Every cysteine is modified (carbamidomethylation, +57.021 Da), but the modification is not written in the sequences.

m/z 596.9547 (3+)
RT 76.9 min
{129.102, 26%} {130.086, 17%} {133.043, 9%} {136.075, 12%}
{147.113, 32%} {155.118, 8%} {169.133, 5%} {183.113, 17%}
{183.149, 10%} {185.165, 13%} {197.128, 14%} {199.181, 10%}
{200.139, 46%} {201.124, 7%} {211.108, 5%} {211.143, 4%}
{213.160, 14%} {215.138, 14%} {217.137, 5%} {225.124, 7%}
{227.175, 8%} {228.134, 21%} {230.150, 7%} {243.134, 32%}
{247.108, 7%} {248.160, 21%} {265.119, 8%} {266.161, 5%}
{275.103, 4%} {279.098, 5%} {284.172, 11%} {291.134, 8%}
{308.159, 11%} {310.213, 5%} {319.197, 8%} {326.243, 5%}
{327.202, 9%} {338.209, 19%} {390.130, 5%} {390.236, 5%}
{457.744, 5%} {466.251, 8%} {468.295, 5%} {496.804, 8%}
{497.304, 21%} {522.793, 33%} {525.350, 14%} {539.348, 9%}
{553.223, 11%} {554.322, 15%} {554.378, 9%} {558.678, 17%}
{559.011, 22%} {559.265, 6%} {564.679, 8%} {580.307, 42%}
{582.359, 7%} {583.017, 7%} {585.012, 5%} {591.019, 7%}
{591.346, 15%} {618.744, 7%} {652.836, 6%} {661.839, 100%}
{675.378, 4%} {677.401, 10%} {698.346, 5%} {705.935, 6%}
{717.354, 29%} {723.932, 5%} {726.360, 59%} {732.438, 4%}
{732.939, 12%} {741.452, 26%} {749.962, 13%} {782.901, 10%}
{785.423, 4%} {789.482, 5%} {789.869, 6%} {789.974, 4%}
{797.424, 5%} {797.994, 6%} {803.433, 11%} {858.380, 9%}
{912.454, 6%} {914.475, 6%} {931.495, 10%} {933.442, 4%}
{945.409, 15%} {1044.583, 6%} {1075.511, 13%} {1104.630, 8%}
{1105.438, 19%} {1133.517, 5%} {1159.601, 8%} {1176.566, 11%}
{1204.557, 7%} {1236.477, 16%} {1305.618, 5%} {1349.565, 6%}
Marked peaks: 129.102 is y1-H2O; 130.086 is y1-NH3; 133.043 is immonium C(cam); 147.113 is y1; 200.139 is a2; 211.108 is b2-NH3; 228.134 is b2; 266.161 is y2-H2O; 284.172 is y2; 327.202 is b3; 468.295 is y4; 553.223 is y9++; 618.744 is y10++; 698.346 is y6; 858.380 is y7; 945.409 is y8; 1105.438 is y9; 1236.477 is y10; 1349.565 is y11
Candidate: NLVILMCSCDDAIHK [very strong]
Modifications: only the fixed ones
Calculated mass: 1787.8368 Da
Precursor error: +3.0 ppm
Matched intensity: 22%
Cleavages seen: 11 of 14
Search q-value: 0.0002
Protein match: Protein AAR2 homolog (LOC113500531, A0A7E5W9J9)
Neutral mass: 1787.842 Da

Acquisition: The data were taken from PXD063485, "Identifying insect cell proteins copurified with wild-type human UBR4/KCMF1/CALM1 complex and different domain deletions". organism=Trichoplusia ni. Recorded for this sample: strain: High Five cells; material: purified recombinant human UBR4/KCMF1/CALM1 complex with copurified insect proteins; extract: HisTrap affinity and size-exclusion purification. The peptides come from proteins digested with trypsin. For these measurements the instrument was Orbitrap Exploris 480 and fragmentation was done by HCD.